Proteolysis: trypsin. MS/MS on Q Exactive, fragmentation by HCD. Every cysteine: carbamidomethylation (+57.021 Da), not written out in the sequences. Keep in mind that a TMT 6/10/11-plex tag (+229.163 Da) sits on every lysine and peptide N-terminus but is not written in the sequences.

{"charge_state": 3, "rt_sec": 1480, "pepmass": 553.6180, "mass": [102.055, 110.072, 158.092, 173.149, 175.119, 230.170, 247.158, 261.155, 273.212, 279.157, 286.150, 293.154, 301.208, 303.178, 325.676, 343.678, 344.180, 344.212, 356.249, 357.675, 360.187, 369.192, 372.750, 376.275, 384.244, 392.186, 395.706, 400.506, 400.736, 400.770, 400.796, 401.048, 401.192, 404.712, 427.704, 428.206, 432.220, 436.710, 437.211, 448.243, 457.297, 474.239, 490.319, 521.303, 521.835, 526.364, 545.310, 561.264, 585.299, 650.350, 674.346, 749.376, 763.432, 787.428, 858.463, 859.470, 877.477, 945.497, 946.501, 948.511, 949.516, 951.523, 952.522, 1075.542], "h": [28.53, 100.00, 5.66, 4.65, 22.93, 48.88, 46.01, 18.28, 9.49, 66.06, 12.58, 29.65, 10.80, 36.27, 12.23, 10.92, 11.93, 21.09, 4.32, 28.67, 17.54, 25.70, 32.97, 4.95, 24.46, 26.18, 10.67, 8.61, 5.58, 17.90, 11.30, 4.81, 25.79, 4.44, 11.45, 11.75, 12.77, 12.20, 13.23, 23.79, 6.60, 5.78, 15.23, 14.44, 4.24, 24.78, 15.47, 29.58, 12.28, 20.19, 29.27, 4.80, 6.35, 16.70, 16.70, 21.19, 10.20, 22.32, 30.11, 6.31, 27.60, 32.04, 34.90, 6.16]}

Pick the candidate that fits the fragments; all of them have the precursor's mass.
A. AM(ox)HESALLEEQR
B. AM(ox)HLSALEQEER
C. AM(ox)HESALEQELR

A = AM(ox)HESALLEEQR.

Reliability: 99%
Interpreted peaks:
102.055 → Imm-E
110.072 → Imm-H
158.092 → y1-NH3
175.119 → y1
230.170 → cleaved tag
273.212 → a1
286.150 → y2-NH3
293.154 → b3++
301.208 → b1
303.178 → y2
357.675 → b4++
384.244 → b2-CH4SO
392.186 → b5-H2O++
401.192 → b5++
427.704 → b6-H2O++
428.206 → b6-H2O++ iso1
432.220 → y3
436.710 → b6++
437.211 → b6++ iso1
448.243 → b2
521.303 → b3-CH4SO
561.264 → y4
585.299 → b3
674.346 → y5
787.428 → y6
858.463 → y7
945.497 → y8